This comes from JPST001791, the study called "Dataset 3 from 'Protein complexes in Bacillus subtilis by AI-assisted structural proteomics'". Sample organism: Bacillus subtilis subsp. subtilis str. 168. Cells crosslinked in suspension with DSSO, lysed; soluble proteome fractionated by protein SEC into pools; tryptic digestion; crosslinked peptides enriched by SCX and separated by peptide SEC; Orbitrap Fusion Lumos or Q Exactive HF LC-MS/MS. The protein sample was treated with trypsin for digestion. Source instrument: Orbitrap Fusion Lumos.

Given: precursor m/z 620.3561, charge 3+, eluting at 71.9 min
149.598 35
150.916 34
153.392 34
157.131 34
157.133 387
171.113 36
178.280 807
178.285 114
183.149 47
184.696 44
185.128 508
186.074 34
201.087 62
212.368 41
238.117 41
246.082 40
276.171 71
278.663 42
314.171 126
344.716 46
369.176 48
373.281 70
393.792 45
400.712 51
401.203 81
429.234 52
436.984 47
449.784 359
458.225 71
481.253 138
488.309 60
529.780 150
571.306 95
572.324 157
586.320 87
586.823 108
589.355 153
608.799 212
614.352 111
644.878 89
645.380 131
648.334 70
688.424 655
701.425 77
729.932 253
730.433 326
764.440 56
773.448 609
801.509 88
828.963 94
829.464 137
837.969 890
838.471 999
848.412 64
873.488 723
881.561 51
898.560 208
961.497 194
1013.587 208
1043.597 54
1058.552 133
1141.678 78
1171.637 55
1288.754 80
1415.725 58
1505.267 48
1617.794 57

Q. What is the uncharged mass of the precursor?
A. 1858.046 Da, which is the difference m/z − 1.00728 multiplied by 3.

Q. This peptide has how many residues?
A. Length: 17 residues.

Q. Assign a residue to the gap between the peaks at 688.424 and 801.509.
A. The step is 113.085; leucine or isoleucine (L/I) has residue mass 113.084 and matches it.

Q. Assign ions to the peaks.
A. 373.281 -> y3; 488.309 -> y4; 589.355 -> y5; 688.424 -> y6; 344.716 -> y6(2+); 801.509 -> y7; 898.560 -> y8; 449.784 -> y8(2+); 1013.587 -> y9; 1141.678 -> y10; 1288.754 -> y11; 644.878 -> y11(2+); 701.425 -> y12(2+); 729.932 -> y13(2+); 773.448 -> y14(2+); 837.969 -> y15(2+); 873.488 -> y16(2+); 185.128 -> b2; 314.171 -> b3; 401.203 -> b4; 458.225 -> b5; 571.306 -> b6; 961.497 -> b9; 481.253 -> b9(2+); 1058.552 -> b10; 529.780 -> b10(2+); 1171.637 -> b11; 586.320 -> b11(2+); 572.324 -> y5-NH3; 764.440 -> y14-H2O(2+); 828.963 -> y15-H2O(2+); 829.464 -> y15-NH3(2+); 157.133 -> a2; 614.352 -> precursor-H2O(3+); 171.113 -> internal GI; 201.087 -> internal AE; 276.171 -> internal FK; 429.234 -> internal IVTD; 586.823 -> b11(2+) 13C; 645.380 -> y11(2+) 13C; 730.433 -> y13(2+) 13C; 838.471 -> y15(2+) 13C

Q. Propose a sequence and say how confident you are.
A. LAESGIFKDPIVTDILK
P(correct): 0.99